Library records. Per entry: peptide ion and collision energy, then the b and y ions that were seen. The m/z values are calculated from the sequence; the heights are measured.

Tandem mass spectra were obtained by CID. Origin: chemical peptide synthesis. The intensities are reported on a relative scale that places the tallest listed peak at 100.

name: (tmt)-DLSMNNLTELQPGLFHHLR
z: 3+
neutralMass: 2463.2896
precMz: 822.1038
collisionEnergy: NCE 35
x: [288.203, 345.197, 411.740, 425.262, 440.251, 458.281, 488.777, 545.313, 552.807, 562.321, 609.349, 673.870, 676.354, 709.389, 724.394, 780.936, 790.397, 837.957, 879.495, 894.979, 904.440, 960.499, 976.548, 1004.015, 1017.524, 1020.525, 1060.557, 1089.054, 1104.606, 1118.571, 1145.596, 1217.690, 1247.614, 1346.733, 1360.698, 1447.781, 1488.757]
I: [2, 5, 2, 8, 4, 5, 16, 9, 4, 12, 5, 5, 14, 14, 5, 8, 77, 2, 9, 2, 20, 5, 100, 4, 18, 8, 2, 8, 18, 9, 12, 6, 11, 2, 6, 2, 18]
assignment: ["y2", "b1", "y6^2", "y3", "y7^2", "b2", "y8^2", "b3", "y9^2", "y4", "y10^2", "y11^2", "b4", "y5", "y12^2", "y13^2", "b5", "y14^2", "y7", "y15^2", "b6", "y16^2", "y8", "y17^2", "b7", "b16^2", "y18^2", "b17^2", "y9", "b8", "b18^2", "y10", "b9", "y11", "b10", "y12", "b11"]

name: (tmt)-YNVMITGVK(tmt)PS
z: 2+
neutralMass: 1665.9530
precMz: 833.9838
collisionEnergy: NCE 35
x: [393.234, 507.276, 560.361, 580.849, 606.345, 659.429, 716.450, 732.936, 737.385, 781.462, 817.498, 850.469, 930.582, 951.517, 1008.539, 1061.623, 1107.607, 1160.691, 1274.734]
I: [4, 11, 5, 1, 13, 3, 9, 100, 18, 9, 11, 11, 8, 8, 6, 12, 12, 3, 5]
assignment: ["b1", "b2", "y3", "y9^2", "b3", "y4", "y5", "b9^2", "b4", "b10^2", "y6", "b5", "y7", "b6", "b7", "y8", "b8", "y9", "y10"]

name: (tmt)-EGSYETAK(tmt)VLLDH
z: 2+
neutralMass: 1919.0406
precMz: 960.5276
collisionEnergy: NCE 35
x: [662.861, 666.330, 712.395, 768.937, 795.372, 825.479, 882.993, 896.420, 1125.683, 1324.715, 1423.783, 1536.867, 1764.978]
I: [2, 1, 9, 14, 3, 16, 100, 1, 1, 1, 2, 1, 2]
assignment: ["b8^2", "b4", "b9^2", "b10^2", "b5", "b11^2", "b12^2", "b6", "y8", "b8", "b9", "b10", "b12"]

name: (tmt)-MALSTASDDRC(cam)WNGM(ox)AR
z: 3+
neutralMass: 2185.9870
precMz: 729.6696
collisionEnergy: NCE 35
x: [533.737, 545.332, 591.251, 869.398, 897.909, 913.899, 1006.508, 1121.535]
I: [25, 12, 62, 12, 12, 12, 100, 25]
assignment: ["y8^2", "b3", "y9^2", "b13^2", "b14^2", "y16^2", "b8", "b9"]

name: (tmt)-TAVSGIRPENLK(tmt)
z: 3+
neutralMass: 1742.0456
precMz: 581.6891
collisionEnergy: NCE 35
x: [331.218, 376.276, 402.255, 415.253, 457.785, 489.360, 493.303, 501.323, 506.311, 549.845, 570.832, 588.355, 603.403, 621.872, 627.854, 645.377, 671.406, 684.396, 706.925, 732.445, 758.461, 829.498, 914.562]
I: [15, 34, 20, 24, 88, 22, 2, 27, 2, 7, 49, 10, 54, 32, 27, 32, 32, 15, 73, 7, 29, 100, 2]
assignment: ["b1", "y1", "b2", "y5^2", "b7^2", "y2", "y6^2", "b3", "b8^2", "y7^2", "b9^2", "b4", "y3", "y9^2", "b10^2", "b5", "y10^2", "b11^2", "y11^2", "y4", "b6", "y5", "b7"]

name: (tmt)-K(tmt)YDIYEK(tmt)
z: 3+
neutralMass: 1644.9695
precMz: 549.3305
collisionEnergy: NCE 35
x: [294.218, 375.749, 376.276, 433.263, 489.805, 505.318, 571.337, 635.858, 668.382, 781.466, 865.518, 896.493, 1059.556]
I: [2, 2, 6, 100, 7, 5, 3, 4, 9, 24, 2, 1, 1]
assignment: ["b1^2", "b2^2", "y1", "b3^2", "b4^2", "y2", "b5^2", "b6^2", "y3", "y4", "b3", "y5", "y6"]

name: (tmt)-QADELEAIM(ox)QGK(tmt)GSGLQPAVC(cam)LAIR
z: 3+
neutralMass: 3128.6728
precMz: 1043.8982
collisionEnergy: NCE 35
x: [544.293, 878.509, 899.513, 915.462, 942.538, 986.499, 995.519, 1027.572, 1099.583, 1108.116, 1116.091, 1197.677, 1249.670, 1284.709, 1293.701, 1341.731, 1386.733, 1478.288]
I: [75, 25, 100, 50, 25, 50, 25, 25, 25, 25, 50, 50, 25, 25, 100, 50, 25, 50]
assignment: ["b3", "y15^2", "y8", "b6", "y16^2", "b7", "b15^2", "y9", "b8", "y19^2", "b17^2", "y11", "b20^2", "y12", "y22^2", "y13", "y24^2", "b24^2"]

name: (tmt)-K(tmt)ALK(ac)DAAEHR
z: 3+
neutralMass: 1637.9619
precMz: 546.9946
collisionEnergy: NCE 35
x: [175.119, 256.632, 294.218, 312.178, 329.736, 386.278, 434.717, 441.220, 471.331, 491.259, 512.258, 526.778, 528.845, 564.363, 583.295, 587.428, 599.882, 658.465, 664.403, 698.322, 732.932, 771.549, 868.427, 981.511, 1052.548, 1327.799]
I: [10, 2, 5, 17, 4, 6, 5, 3, 9, 11, 8, 77, 100, 4, 13, 4, 9, 2, 46, 8, 19, 3, 6, 1, 1, 2]
assignment: ["y1", "y4^2", "b1^2", "y2", "b2^2", "b3^2", "y7^2", "y3", "b4^2", "y8^2", "y4", "y9^2", "b5^2", "b6^2", "y5", "b1", "b7^2", "b2", "b8^2", "y6", "b9^2", "b3", "y7", "y8", "y9", "b8"]

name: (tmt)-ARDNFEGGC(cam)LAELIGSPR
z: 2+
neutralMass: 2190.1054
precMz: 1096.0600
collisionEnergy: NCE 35
x: [359.204, 416.225, 457.308, 529.309, 558.298, 572.335, 586.808, 618.785, 642.393, 675.327, 679.840, 686.378, 710.846, 753.375, 771.436, 775.367, 810.396, 831.909, 833.447, 842.473, 888.451, 916.962, 945.960, 955.557, 960.478, 962.489, 1009.004, 1019.511, 1076.532, 1115.588, 1172.609, 1229.631, 1236.563, 1349.647, 1358.673, 1420.684, 1505.742, 1549.727, 1619.785, 1662.811, 1734.812, 1775.895, 1832.916, 1890.913, 1919.948]
I: [3, 6, 8, 6, 2, 34, 1, 4, 39, 4, 1, 6, 8, 5, 7, 41, 1, 29, 11, 12, 13, 15, 21, 11, 15, 68, 18, 19, 7, 5, 9, 100, 2, 6, 8, 11, 13, 39, 70, 6, 19, 11, 6, 2, 7]
assignment: ["y3", "y4", "b2", "y5", "y10^2", "b3", "y11^2", "b9^2", "y6", "b10^2", "y13^2", "b4", "b11^2", "y14^2", "y7", "b12^2", "y15^2", "b13^2", "b5", "y8", "b14^2", "b15^2", "y17^2", "y9", "b16^2", "b6", "b17^2", "b7", "b8", "y10", "y11", "y12", "b9", "b10", "y13", "b11", "y14", "b12", "y15", "b13", "y16", "b14", "b15", "y17", "b16"]